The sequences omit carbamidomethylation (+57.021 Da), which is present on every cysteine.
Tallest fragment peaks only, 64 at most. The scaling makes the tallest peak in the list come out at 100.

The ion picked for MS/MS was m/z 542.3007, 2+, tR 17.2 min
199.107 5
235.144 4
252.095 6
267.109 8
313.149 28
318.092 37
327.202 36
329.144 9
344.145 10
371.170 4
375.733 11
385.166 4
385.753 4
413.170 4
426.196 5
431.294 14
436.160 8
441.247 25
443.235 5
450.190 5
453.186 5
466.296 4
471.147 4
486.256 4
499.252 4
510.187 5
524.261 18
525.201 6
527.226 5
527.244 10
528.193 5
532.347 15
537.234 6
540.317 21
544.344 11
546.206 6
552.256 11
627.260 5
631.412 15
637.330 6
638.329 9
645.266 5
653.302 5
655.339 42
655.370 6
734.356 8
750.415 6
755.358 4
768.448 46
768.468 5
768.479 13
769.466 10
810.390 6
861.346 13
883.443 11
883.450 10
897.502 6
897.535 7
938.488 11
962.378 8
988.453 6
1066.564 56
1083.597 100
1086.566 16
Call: WEHVTVGKK, highly likely
Chemical formula: C50H78N14O13
Calculated monoisotopic mass: 1082.5873 Da
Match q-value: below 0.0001
Source protein: Ring hydroxylating diooxygenase (CCNA_00774, A0A0H3C7S2)
Position in protein: 254-262
Precursor neutral mass: 1082.587 Da
What each peak is: y7-18(2+) 375.733, y4 431.294, b3 453.186, a4 524.261, y5 532.347, b4 552.256, y6 631.412, b5 653.302, b6-18 734.356, y7 768.468, y8 897.502, parent 1083.597

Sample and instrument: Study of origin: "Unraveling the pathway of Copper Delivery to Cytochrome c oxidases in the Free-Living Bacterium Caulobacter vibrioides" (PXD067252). The origin of the sample is Caulobacter vibrioides NA1000. The sample: strain: NA1000; material: whole cells. The peptides come from proteins digested with trypsin. MS instrument: timsTOF Pro.